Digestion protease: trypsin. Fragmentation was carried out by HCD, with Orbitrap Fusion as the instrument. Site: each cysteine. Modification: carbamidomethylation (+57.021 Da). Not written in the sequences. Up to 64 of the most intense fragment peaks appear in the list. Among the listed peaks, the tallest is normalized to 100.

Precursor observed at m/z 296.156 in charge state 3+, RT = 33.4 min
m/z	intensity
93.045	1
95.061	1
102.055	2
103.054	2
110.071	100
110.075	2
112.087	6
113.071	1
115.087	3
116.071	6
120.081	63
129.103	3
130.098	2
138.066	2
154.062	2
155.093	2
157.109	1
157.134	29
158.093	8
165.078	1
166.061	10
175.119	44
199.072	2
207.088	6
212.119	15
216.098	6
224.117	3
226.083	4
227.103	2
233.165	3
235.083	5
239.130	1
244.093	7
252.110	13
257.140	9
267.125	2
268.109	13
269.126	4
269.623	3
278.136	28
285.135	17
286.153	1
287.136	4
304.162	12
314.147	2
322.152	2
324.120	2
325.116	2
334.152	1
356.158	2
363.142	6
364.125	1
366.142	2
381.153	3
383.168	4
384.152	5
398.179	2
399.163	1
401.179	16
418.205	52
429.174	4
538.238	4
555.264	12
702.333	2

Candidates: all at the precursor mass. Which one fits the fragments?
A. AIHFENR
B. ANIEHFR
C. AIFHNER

The peptide is AIFHNER (C).

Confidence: near certain
Explained peaks: 102.055 (imm(E)), 110.071 (imm(H)), 112.087 (imm(R-NH3)), 120.081 (imm(F)), 157.109 (y1-H2O), 157.134 (a2), 158.093 (y1-NH3), 175.119 (y1), 216.098 (int(NE-CO)), 226.083 (int(NE-H2O)), 244.093 (int(NE)), 252.110 (int(HN)), 257.140 (int(FH-CO)), 269.623 (y4-NH3 2+), 278.136 (y4 2+), 285.135 (int(FH)), 286.153 (y2-H2O), 287.136 (y2-NH3), 304.162 (y2), 363.142 (int(HNE-H2O)), 381.153 (int(HNE)), 401.179 (y3-NH3), 418.205 (y3), 538.238 (y4-NH3), 555.264 (y4), 702.333 (y5)